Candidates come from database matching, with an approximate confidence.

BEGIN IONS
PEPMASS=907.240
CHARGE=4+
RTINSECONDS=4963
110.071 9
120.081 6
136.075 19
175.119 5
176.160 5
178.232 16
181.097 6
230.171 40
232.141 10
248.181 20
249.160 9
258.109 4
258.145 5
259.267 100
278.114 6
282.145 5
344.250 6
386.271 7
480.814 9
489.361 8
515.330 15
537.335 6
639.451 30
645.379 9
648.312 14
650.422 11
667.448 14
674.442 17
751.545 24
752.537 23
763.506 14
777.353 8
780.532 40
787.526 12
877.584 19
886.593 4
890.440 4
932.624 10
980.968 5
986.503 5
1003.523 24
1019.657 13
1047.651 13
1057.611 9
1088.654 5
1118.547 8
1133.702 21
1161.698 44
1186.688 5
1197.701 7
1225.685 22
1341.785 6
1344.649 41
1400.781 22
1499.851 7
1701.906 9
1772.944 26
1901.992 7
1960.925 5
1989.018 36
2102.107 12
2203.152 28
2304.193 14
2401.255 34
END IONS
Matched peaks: 175.119 y1, 232.141 y2, 181.097 y3²⁺, 648.312 y5, 777.353 y6, 890.440 y7, 1003.523 y8, 1118.547 y9, 1344.649 y11, 1701.906 y12, 1772.944 y13, 1901.992 y14, 1989.018 y15, 2102.107 y16, 2203.152 y17, 2304.193 y18, 2401.255 y19, 386.271 b1, 667.448 b4, 780.532 b5, 877.584 b6, 1225.685 b9, 986.503 y8-NH3, 537.335 b3-NH3, 650.422 b4-NH3, 763.506 b5-NH3, 1047.651 b8-CH4SO, 1161.698 b9-CH4SO, 639.451 a4, 752.537 a5, 1197.701 a9, 645.379 internal SEAK[TMT6plex], 230.171 cleaved tag
Interpretation: [TMT6plex]-RPAILPM[Oxidation]SNPTTLSEAK[TMT6plex]PEDLIEWTEGR
Reliability: firm
Formula: C154[13C]8H263N39[15N]2O50S | Bond coverage: 21 of 27 | Protein match: NAD-dependent malic enzyme 3 (malS, O34389) | Species: Bacillus subtilis | Observed mass: 3624.931 Da

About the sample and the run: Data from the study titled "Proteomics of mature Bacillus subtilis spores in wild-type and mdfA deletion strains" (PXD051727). The sample comes from Bacillus subtilis PY79. The sample: strain: PY79; material: mature spores; extract: high pH reversed-phase peptide fraction; fraction: 4. The peptides result from digestion with trypsin. MS instrument: Orbitrap Fusion.